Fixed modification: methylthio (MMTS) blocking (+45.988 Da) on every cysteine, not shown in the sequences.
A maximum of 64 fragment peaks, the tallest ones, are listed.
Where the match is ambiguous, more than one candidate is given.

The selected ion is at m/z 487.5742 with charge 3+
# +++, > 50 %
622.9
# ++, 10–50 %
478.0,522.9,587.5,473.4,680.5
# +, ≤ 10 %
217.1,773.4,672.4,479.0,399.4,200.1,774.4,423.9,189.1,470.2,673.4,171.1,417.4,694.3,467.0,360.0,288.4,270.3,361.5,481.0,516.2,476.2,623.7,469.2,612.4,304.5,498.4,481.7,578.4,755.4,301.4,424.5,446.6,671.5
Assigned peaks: 423.9 y6++, 473.4 y7++ +V, 522.9 y8++ +V, 587.5 y9++ +E, 622.9 y10++ +A, 680.5 y11++ +D, 399.4 b4-H2O
Sequence: TDAEVVQREEER - high, 90%
Matched intensity: 64%
Cleavages seen: 6 of 11
Organism: Bemisia tabaci
Residues whose order the peaks leave open: Q7-R12

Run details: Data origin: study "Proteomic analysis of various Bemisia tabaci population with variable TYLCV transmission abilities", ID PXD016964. The sample originates from Bemisia tabaci. Protease: trypsin. The spectra were recorded on LTQ Orbitrap Velos. Fragment tolerance: 0.5 m/z.